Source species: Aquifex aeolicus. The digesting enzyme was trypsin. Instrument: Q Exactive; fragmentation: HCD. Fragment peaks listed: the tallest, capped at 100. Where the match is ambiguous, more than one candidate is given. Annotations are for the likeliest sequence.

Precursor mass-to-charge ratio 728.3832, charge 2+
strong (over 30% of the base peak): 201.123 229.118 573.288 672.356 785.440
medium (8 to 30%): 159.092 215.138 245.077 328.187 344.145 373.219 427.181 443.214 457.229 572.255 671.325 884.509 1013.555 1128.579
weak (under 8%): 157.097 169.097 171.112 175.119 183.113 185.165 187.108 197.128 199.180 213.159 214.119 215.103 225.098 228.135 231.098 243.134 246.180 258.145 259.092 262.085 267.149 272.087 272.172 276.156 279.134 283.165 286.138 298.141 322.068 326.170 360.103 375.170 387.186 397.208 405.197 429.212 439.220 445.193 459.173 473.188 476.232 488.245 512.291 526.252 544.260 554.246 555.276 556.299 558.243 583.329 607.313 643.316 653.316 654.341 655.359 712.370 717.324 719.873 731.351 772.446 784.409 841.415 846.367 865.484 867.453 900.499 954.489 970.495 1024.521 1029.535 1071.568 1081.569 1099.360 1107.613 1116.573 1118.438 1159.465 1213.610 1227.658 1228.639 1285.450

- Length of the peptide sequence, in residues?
  Residue count: 13.

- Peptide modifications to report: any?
  No, none to report.

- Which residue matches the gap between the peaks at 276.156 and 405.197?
  The interval measures 129.041 and matches glutamate (E), residue mass 129.043.

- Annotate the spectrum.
  276.156 is y2, 405.197 is y3, 476.232 is y4, 573.288 is y5, 672.356 is y6, 785.440 is y7, 884.509 is y8, 1013.555 is y9, 1128.579 is y10, 229.118 is b2, 328.187 is b3, 443.214 is b4, 572.255 is b5, 671.325 is b6, 784.409 is b7, 258.145 is y2-H2O, 387.186 is y3-H2O, 555.276 is y5-H2O, 654.341 is y6-H2O, 554.246 is b5-H2O, 653.316 is b6-H2O, 201.123 is a2, 544.260 is a5, 719.873 is p-NH3++, 169.097 is internal-PA, 185.165 is internal-LV-CO, 187.108 is internal-VD-CO, 197.128 is internal-VP, 213.159 is internal-LV, 215.103 is internal-VD, 231.098 is internal-EE-CO, 245.077 is internal-DE, 259.092 is internal-EE, 298.141 is internal-PAE, 344.145 is internal-VDE, 397.208 is internal-VPAE, 427.181 is internal-PAEE, 457.229 is internal-LVDE

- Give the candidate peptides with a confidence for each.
  1. DLVDEVIVPAEEK: 0.99

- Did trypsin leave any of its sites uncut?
  No.